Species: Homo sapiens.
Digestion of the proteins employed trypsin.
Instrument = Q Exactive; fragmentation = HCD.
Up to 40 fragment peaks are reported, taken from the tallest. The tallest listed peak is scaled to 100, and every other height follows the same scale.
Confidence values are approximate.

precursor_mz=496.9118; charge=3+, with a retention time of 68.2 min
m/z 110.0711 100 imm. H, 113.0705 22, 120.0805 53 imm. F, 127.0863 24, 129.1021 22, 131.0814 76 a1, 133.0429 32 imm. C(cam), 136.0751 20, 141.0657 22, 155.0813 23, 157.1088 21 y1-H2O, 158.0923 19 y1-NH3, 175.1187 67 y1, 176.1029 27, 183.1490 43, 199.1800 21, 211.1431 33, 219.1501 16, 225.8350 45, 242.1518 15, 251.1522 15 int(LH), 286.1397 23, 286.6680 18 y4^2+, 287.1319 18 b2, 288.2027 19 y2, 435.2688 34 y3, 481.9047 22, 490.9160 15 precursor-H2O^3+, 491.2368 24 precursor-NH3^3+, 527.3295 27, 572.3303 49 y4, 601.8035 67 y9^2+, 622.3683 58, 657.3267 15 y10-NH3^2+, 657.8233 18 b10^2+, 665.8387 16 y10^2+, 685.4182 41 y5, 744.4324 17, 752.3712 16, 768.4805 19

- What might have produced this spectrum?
  (+57.02)-TQDEC(+57.02)ILHFLR
Assignment confidence: 85%

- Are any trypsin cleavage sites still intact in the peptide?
  No missed sites.

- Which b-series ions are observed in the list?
  b2 and b10.

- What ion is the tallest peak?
  The ion at m/z 110.0711 is imm. H, corresponding to the immonium ion of histidine.

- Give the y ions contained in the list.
  y1, y2, y3, y4, y5, y9 and y10.